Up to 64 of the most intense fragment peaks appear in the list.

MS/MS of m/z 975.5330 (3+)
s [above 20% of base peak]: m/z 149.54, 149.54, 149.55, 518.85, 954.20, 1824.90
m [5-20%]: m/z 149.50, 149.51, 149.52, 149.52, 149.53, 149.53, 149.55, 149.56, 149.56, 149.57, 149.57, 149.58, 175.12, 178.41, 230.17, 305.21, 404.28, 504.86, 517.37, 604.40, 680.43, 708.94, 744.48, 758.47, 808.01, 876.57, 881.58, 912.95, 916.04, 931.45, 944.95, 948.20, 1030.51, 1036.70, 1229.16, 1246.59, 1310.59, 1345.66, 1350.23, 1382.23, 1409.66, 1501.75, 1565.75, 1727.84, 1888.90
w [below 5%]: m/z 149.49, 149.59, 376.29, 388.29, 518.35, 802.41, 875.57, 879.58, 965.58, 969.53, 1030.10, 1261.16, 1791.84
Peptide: [TMTpro]-VLSK[TMTpro]PPEGVVSEVEM[Oxidation]LSSQER
Conf.: 0.99
Mods: a TMTpro tag on the N-terminus, a TMTpro tag on K4 and oxidation on M15 | Molecular formula: C114[13C]14H216N28[15N]4O42S | Error: -1.7 ppm | Intensity explained: 56% | Bonds covered: 13 of 20 | Order taken from the database: P6-E7, S11-E12, M15-E20
Ion assignments: {"175.12": "y1+", "1310.59": "y11+", "1409.66": "y12+", "1565.75": "y14+", "1791.84": "y16+", "1888.90": "y17+", "944.95": "y17++", "1261.16": "y20++", "404.28": "b1+", "517.37": "b2+", "604.40": "b3+", "1036.70": "b4+", "518.85": "b4++", "680.43": "b7++", "708.94": "b8++", "758.47": "b9++", "808.01": "b10++", "916.04": "b12++", "965.58": "b13++", "1030.10": "b14++", "802.41": "y7-CH4SO+", "931.45": "y8-CH4SO+", "1030.51": "y9-CH4SO+", "1246.59": "y11-CH4SO+", "1345.66": "y12-CH4SO+", "1501.75": "y14-CH4SO+", "1727.84": "y16-CH4SO+", "1824.90": "y17-CH4SO+", "912.95": "y17-CH4SO++", "1229.16": "y20-CH4SO++", "376.29": "a1+", "954.20": "prec-CH4SO+++", "969.53": "prec-H2O+++", "305.21": "intact tag"}

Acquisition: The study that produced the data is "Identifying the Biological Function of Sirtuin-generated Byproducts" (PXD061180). Sample from Homo sapiens. HCT116 NP-40 lysates treated 30 min with 1 mM metabolite or water, heated 48-58 °C, soluble fraction pooled, SP3 trypsin/LysC digestion, TMTpro labelling, basic RP fractionation (12 fractions), nanoLC-MS/MS on Orbitrap Fusion Lumos, HCD MS2. Sample details: strain: HCT116; material: cell lysate; extract: soluble fraction after 48-58 °C heat gradient; multiplexed treatments: water control, O-acetyl-ADP-ribose, ADP-ribose, nicotinamide, NAD, AMP (1 mM each). The digestion used trypsin. Acquired on Orbitrap Fusion Lumos with HCD.